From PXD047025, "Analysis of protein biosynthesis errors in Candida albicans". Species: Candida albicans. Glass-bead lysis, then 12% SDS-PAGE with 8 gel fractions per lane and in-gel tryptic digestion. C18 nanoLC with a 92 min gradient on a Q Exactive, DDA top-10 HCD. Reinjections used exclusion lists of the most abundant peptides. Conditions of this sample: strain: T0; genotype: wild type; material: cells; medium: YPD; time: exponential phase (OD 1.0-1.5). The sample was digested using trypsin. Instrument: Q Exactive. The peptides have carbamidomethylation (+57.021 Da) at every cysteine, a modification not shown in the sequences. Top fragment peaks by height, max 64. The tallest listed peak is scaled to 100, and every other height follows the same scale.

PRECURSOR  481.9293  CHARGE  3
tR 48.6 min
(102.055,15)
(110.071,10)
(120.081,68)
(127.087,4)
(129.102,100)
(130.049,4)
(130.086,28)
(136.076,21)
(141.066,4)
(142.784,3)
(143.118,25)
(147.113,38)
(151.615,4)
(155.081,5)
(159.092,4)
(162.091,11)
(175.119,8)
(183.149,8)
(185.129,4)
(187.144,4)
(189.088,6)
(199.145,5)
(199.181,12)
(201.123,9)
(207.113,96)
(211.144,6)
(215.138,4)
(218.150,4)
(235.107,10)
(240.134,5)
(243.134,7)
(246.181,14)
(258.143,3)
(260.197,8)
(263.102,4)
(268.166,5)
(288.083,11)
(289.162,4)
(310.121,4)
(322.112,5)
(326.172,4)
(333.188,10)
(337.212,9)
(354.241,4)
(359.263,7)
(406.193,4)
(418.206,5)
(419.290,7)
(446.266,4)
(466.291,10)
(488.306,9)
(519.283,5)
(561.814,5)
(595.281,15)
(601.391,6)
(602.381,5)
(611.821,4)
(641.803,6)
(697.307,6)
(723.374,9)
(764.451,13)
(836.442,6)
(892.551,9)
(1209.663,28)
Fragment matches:
147.11	y1 +K
246.18	y2 +V
359.26	y3 +L
488.31	y4 +E
601.39	y5 +I
764.45	y6 +Y
892.55	y7 +K
561.81	y9++ +TE
1209.66	y10 +S
235.11	b2 +SF
129.10	y1-H2O
130.09	y1-NH3
207.11	a2
189.09	int ST
215.14	int IE-CO
240.13	int EK-H2O
243.13	int IE
258.14	int EK
406.19	int YIE
519.28	int YIEL
102.06	imm. E
120.08	imm. F
136.08	imm. Y
Proposed sequence: SFSTEKYIELVK (0.99)
PTMs: none; Chemical formula: C67H106N14O21; Monoisotopic mass: 1442.7657 Da; Mass error: +0.3 ppm; Cleavages seen: 9 of 11; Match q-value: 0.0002; Protein match: Citrate synthase (CIT1, A0A1D8PSH3); Protein's organism: Candida albicans; Order not shown by the fragments: S1-F2, T4-E5